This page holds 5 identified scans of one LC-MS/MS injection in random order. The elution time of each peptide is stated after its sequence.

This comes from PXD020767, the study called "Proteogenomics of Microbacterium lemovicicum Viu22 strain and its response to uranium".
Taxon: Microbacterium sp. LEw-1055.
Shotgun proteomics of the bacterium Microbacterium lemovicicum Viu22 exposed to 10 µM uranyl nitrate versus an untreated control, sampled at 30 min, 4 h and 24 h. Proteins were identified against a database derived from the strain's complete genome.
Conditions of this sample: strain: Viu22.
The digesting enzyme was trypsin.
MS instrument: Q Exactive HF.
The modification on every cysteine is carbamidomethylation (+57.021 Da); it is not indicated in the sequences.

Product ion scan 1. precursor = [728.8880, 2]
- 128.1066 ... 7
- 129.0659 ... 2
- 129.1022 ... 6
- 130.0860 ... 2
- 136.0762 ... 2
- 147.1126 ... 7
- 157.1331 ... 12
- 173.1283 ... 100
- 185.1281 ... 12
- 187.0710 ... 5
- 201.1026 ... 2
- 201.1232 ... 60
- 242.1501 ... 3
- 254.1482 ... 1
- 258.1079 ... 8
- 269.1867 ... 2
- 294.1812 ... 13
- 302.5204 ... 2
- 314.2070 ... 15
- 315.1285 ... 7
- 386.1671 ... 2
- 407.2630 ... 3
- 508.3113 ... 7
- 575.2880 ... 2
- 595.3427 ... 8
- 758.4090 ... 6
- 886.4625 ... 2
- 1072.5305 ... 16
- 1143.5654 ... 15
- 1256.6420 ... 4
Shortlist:
#1 SIIAGEQYSTIFK 99%
Matched peaks: 129.07 = int AG; 129.10 = y1-H2O+; 130.09 = y1-NH3+; 136.08 = Imm-Y; 147.11 = y1+; 157.13 = int IA-CO; 173.13 = a2+; 185.13 = int IA; 187.07 = int GE; 201.12 = b2+; 242.15 = int IAG; 258.11 = int EQ; 294.18 = y2+; 314.21 = b3+; 315.13 = int GEQ; 386.17 = int AGEQ; 407.26 = y3+; 508.31 = y4+; 595.34 = y5+; 758.41 = y6+; 886.46 = y7+; 1072.53 = y9+; 1143.57 = y10+; 1256.64 = y11+
Retention time: 80.2 min

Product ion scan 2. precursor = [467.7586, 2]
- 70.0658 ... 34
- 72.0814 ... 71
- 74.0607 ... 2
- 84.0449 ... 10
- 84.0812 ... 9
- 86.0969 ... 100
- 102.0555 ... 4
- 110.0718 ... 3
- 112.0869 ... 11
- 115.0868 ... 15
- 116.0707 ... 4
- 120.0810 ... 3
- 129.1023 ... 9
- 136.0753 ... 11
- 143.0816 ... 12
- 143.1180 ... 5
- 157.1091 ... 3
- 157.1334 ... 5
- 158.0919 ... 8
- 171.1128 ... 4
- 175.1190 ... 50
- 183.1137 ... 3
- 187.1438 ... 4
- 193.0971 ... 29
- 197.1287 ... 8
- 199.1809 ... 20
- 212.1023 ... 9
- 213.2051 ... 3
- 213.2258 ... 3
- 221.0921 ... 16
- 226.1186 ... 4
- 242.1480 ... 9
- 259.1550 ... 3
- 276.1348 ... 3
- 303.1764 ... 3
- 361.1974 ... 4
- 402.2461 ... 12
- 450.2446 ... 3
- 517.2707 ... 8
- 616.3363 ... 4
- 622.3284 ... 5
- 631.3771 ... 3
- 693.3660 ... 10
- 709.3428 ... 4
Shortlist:
#1 AAVATAFAGR 99%
Matched peaks: 72.08 = Imm-V; 74.06 = Imm-T; 112.09 = Imm-R-NH3; 115.09 = a2+; 120.08 = Imm-F; 143.08 = b2+; 157.11 = y1-H2O+; 158.09 = y1-NH3+; 175.12 = y1+; 242.15 = b3+; 276.13 = int FAG; 303.18 = y3+; 450.24 = y4+; 622.33 = y6+; 693.37 = y7+
Retention time: 36.6 min

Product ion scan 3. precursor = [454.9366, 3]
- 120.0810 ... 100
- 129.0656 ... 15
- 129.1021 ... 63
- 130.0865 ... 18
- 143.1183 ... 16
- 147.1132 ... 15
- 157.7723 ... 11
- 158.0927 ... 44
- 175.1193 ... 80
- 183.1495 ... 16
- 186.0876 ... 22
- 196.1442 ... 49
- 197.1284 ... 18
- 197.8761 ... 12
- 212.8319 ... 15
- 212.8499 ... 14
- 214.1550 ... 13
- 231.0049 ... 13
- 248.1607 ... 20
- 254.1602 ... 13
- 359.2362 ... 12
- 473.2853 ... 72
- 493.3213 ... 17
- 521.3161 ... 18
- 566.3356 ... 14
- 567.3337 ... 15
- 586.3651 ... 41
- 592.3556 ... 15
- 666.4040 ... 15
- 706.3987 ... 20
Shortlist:
#1 RPGPLANALNAIR 99%
Matched peaks: 158.09 = y1-NH3+; 175.12 = y1+; 254.16 = b2+; 359.24 = y3+; 473.29 = y4+; 493.32 = a5+; 521.32 = b5+; 586.37 = y5+; 592.36 = b6+; 706.40 = b7+
Retention time: 64.3 min

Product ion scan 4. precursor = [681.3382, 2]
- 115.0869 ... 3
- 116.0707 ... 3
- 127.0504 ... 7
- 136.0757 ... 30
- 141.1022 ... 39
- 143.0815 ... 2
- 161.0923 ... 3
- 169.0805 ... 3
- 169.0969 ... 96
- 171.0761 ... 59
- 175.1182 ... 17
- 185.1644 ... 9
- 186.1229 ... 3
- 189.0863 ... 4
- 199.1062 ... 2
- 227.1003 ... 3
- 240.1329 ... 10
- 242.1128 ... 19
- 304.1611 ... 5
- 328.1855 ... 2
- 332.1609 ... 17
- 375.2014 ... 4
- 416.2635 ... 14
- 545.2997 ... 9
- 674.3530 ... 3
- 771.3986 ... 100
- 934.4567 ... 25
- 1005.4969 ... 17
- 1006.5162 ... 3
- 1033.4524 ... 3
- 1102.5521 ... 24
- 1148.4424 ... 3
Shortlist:
#1 TSAPAYPEEGALR 99%
Matched peaks: 136.08 = Imm-Y; 141.10 = int AP-CO; 161.09 = a2+; 169.10 = int AP; 171.08 = b2-H2O+; 175.12 = y1+; 189.09 = b2+; 199.11 = int PE-CO; 227.10 = int PE; 240.13 = int APA; 242.11 = b3-H2O+; 332.16 = int PAY; 416.26 = y4+; 545.30 = y5+; 674.35 = y6+; 771.40 = y7+; 934.46 = y8+; 1005.50 = y9+; 1102.55 = y10+
Retention time: 46.8 min

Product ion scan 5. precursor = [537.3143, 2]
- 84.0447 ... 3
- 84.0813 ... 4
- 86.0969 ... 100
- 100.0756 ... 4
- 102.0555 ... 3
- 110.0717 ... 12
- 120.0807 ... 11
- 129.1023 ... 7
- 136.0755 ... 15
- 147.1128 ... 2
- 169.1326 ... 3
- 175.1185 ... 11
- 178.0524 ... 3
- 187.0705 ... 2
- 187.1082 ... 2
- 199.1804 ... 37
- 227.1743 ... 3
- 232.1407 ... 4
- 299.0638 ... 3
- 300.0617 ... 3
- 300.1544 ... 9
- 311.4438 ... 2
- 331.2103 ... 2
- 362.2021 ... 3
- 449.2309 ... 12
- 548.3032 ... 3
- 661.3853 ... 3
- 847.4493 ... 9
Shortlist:
#1 LLGELVSGGTK 99%
Matched peaks: 84.04 = Imm-E-H2O; 84.08 = Imm-K-NH3; 86.10 = Imm-L/I; 102.06 = Imm-E; 129.10 = y1-H2O+; 147.11 = y1+; 187.07 = int GE; 187.11 = int VS; 199.18 = a2+; 227.17 = b2+; 300.15 = int LGE; 362.20 = y4+; 449.23 = y5+; 548.30 = y6+; 661.39 = y7+; 847.45 = y9+
Retention time: 58.0 min